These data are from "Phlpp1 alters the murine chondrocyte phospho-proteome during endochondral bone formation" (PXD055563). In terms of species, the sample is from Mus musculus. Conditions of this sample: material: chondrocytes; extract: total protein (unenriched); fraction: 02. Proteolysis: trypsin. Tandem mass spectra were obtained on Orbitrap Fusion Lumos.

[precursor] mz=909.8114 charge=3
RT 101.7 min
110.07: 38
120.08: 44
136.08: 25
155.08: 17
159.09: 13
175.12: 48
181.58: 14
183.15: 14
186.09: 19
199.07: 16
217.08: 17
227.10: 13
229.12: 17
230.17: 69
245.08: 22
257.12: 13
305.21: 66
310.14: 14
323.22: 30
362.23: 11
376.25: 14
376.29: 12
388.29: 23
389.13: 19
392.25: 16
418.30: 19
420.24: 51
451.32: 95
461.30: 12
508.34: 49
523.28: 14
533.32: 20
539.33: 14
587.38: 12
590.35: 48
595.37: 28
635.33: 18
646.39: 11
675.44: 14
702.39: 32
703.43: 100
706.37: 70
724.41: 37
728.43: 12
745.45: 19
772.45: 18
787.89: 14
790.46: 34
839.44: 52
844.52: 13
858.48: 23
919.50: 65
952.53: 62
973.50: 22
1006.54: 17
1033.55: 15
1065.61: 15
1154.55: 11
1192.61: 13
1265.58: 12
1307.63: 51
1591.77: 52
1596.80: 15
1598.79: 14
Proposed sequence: (tmtpro)-DLGLSESGEDVNAAILDESGK(tmtpro)
Chance of being right: 99%
Mods: a TMTpro tag on the N-terminus and a TMTpro tag on K21; Matched intensity: 59%; Bond coverage: 17 of 20; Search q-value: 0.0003; Protein match: Protein disulfide-isomerase A4 (Pdia4, P08003); Position in protein: 457-477; Neutral mass: 2726.412 Da
Annotated peaks: 186.09 [internal NA], 199.07 [internal SE-H2O], 217.08 [internal SE], 229.12 [internal LD], 245.08 [internal ED], 257.12 [internal NAA], 305.21 [tag ion], 389.13 [internal SGED], 392.25 [a1+], 420.24 [b1+], 451.32 [y1+], 508.34 [y2+], 533.32 [b2+], 590.35 [b3+], 595.37 [y3+], 675.44 [a4+], 702.39 [y11-NH3++], 703.43 [b4+], 724.41 [y4+], 772.45 [b5-H2O+], 790.46 [b5+], 839.44 [y5+], 919.50 [b6+], 952.53 [y6+], 1006.54 [b7+], 1065.61 [y7+], 1192.61 [b9+], 1307.63 [b10+], 1591.77 [b13+]